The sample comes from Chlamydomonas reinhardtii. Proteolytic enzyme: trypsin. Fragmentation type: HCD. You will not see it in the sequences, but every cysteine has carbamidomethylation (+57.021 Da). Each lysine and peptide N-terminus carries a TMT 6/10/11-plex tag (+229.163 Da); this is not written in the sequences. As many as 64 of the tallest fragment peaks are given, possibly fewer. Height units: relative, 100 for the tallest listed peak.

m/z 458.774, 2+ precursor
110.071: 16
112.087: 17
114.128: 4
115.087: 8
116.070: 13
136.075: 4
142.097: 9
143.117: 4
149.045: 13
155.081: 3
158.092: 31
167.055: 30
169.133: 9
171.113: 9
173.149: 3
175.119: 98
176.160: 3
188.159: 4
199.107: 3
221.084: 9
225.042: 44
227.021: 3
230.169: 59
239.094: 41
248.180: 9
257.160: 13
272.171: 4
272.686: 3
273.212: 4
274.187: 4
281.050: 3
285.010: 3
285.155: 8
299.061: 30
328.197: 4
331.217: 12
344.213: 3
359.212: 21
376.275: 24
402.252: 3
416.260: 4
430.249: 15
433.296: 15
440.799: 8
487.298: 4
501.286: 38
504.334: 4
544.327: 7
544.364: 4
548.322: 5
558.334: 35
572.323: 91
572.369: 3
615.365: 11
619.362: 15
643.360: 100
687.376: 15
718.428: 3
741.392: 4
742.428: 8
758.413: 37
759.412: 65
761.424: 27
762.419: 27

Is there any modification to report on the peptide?
None.

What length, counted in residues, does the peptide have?
Its length is 7 residues.

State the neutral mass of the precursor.
That works out to 915.533 Da: (m/z − 1.00728) × 2.

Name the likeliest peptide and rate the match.
- EAAAAVR, 98%

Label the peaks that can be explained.
643.360 b5, 175.119 y1, 572.323 b4, 230.169 cleaved tag, 501.286 b3, 558.334 y6, 158.092 y1-NH3, 359.212 b1, 112.087 imm(R-NH3), 430.249 b2, 257.160 y2-NH3, 331.217 a1, 615.365 a5, 171.113 int AV, 285.155 int AAAA, 742.428 b6, 544.327 a4, 487.298 y5, 143.117 int AV-CO, 328.197 y3-NH3, 274.187 y2, 416.260 y4, 402.252 a2

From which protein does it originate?
MSP domain-containing protein (CHLRE_16g676981v5, A0A2K3CVW0), residues 2139 to 2145 (other genes whose proteins hold it: 9).

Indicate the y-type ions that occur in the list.
y1, y2, y4, y5 and y6.

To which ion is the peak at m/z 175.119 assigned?
Ion y1 is the peak at m/z 175.119: the last residue (R), charge 1+.